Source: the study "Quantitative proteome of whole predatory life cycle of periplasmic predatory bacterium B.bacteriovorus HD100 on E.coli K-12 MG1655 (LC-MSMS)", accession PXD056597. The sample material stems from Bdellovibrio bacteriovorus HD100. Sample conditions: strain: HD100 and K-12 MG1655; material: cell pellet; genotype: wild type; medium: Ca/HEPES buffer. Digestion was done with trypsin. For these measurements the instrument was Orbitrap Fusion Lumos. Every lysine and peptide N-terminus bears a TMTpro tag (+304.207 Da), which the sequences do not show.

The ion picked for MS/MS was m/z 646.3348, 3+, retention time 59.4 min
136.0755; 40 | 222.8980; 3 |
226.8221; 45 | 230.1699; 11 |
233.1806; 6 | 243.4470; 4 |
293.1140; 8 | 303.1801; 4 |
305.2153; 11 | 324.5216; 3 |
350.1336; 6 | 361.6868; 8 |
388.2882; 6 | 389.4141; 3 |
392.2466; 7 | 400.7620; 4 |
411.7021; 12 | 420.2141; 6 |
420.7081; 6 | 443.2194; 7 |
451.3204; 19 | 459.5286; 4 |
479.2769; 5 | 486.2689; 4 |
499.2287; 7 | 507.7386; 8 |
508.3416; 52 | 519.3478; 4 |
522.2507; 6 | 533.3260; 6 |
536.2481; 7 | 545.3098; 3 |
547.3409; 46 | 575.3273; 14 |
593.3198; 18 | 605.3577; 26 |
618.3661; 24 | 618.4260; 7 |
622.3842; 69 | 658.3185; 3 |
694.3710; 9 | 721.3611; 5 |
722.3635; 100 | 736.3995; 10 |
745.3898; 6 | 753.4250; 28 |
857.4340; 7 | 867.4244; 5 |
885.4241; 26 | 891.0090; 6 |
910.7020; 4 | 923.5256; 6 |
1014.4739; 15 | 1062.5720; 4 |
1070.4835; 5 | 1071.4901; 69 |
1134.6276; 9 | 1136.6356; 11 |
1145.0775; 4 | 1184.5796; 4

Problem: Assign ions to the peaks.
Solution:
ion	m/z
y1 +K	451.32
y2 +G	508.34
y3 +N	622.38
y4 +M	753.43
y6 +GL	923.53
b1 +S	392.25
b2 +S	479.28
b3 +N	593.32
b4 +E	722.36
b5 +Y	885.42
b6 +E	1014.47
b7 +G	1071.49
b8 +L	1184.58
y3-NH3	605.36
y3-NH3^2	303.18
y4-NH3	736.40
b5-H2O	867.42
a4	694.37
a5	857.43
int EY	293.11
int YEG	350.13
imm Y	136.08
intact tag	305.22

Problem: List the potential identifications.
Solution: SSNEYEGLMNGK, near certain, 99%